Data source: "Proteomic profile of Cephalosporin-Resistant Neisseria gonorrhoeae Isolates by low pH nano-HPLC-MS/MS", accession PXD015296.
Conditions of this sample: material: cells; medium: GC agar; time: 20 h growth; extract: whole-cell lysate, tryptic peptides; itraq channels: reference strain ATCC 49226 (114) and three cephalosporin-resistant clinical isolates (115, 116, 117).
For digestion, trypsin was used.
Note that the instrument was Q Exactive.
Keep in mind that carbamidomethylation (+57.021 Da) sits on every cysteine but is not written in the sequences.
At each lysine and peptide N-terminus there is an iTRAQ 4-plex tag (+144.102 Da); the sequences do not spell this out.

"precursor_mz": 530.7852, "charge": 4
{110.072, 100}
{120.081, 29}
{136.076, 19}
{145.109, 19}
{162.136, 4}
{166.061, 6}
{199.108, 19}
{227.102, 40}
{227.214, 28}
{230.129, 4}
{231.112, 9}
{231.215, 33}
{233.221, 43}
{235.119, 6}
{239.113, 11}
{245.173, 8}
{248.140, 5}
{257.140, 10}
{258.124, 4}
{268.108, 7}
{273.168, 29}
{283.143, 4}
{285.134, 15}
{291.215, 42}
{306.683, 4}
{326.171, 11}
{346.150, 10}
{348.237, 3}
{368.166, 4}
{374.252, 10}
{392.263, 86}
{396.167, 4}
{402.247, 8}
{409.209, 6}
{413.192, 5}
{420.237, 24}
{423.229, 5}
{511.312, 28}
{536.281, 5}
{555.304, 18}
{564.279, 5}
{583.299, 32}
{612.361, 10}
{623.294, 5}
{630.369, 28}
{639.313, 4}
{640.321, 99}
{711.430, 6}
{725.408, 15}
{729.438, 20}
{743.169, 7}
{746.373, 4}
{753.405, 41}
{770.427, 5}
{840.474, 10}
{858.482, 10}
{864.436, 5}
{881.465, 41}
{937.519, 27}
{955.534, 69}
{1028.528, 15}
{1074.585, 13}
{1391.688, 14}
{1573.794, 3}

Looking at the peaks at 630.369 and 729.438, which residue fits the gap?
Taking the difference yields 99.069, in agreement with valine (V), residue mass 99.068.

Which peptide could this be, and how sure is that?
QFYGIQFHPEVTHTK
ID confidence: 0.99

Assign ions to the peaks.
- H immonium, 110.072
- b4, 640.321
- y2, 392.263
- y7, 955.534
- y1, 291.215
- b5, 753.405
- b6, 881.465
- int(PE), 227.102
- b3, 583.299
- b1, 273.168
- F immonium, 120.081
- y3-H2O, 511.312
- y4, 630.369
- y7-H2O, 937.519
- b2, 420.237
- y5, 729.438
- Y immonium, 136.076
- whole tag, 145.109
- int(PE-CO), 199.108
- a3, 555.304
- a5, 725.408
- b7, 1028.528
- int(FH), 285.134
- b10, 1391.688
- y8-H2O, 1074.585
- int(TH), 239.113
- int(PEV), 326.171
- y2-H2O, 374.252
- y6-H2O, 840.474
- int(FH-CO), 257.140
- y6, 858.482
- y4-H2O, 612.361
- a1, 245.173
- int(HP), 235.119
- y5-H2O, 711.430
- int(PEVTH), 564.279
- int(QFH), 413.192
- b6-NH3, 864.436
- b4-NH3, 623.294
- y4-H2O²⁺, 306.683
- b12-H2O, 1573.794

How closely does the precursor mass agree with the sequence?
Error +1.1 ppm vs. calculated m/z 530.7846.